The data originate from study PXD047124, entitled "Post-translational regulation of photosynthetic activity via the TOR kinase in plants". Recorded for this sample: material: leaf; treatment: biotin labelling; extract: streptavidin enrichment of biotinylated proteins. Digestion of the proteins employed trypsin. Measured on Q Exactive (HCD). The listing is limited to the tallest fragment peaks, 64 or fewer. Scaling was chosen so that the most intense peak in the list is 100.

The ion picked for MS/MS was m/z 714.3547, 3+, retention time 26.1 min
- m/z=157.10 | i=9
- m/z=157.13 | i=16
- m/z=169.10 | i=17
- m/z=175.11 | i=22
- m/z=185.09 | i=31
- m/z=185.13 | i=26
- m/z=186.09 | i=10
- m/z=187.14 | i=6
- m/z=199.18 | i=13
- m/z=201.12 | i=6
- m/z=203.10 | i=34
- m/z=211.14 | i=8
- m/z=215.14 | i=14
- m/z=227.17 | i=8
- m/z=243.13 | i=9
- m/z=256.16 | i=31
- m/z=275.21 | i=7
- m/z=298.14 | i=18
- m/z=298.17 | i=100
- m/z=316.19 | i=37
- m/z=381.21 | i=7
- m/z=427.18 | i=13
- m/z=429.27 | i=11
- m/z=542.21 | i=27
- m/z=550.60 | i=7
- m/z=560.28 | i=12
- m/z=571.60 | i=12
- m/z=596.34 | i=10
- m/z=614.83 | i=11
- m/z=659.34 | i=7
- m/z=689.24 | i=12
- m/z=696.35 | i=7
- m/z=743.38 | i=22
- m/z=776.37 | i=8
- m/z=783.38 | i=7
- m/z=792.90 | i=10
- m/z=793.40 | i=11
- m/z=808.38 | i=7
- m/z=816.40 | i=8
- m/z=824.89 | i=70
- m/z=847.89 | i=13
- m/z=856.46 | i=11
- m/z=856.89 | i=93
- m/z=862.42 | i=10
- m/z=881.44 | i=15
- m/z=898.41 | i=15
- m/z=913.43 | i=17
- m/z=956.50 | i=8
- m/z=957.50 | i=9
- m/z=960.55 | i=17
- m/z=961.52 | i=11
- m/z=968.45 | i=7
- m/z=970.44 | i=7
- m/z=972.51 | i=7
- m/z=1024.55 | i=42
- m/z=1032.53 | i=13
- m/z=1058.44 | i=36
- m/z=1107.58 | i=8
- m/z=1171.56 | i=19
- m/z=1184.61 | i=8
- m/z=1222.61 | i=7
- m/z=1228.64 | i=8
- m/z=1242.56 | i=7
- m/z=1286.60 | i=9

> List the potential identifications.
TTILPAEEDM[+15.9949]PAIM[+15.9949]SSFKK (99%)

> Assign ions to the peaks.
{"b3-H2O": 298.17, "y15^2": 856.89, "y15-CH4SO^2": 824.89, "y9": 1024.55, "b3": 316.19, "b2": 203.10, "b2-H2O": 185.09, "int(PAEED)": 542.21, "int(AI)": 185.13, "y6": 743.38, "a2": 175.11, "int(PAE)": 298.14, "y16^2": 913.43, "y9-CH4SO": 960.55, "int(PA)": 169.10, "int(AI-CO)": 157.13, "y16-CH4SO^2": 881.44, "int(TI)": 215.14, "int(PAEE)": 427.18, "int(IL-CO)": 199.18, "y15-H2O^2": 847.89, "int(PAEEDM[+15.9949])": 689.24, "y7": 856.46, "b4": 429.27, "y5": 596.34, "y11": 1286.60, "y10-CH4SO": 1107.58, "int(LP)": 211.14, "y14-CH4SO^2": 776.37, "int(IL)": 227.17, "y11-CH4SO": 1222.61, "y14^2": 808.38, "y2": 275.21, "int(TI-CO)": 187.14}

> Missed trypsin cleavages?
The count is 1, after K18.

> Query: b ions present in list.
b2, b3 and b4.

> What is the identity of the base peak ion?
It is b3-H2O at m/z 298.17: the first 3 residues (TTI), charge 1+ after loss of water.

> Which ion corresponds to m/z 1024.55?
m/z 1024.55 is labelled y9, which refers to the last 9 residues (PAIMSSFKK), charge 1+.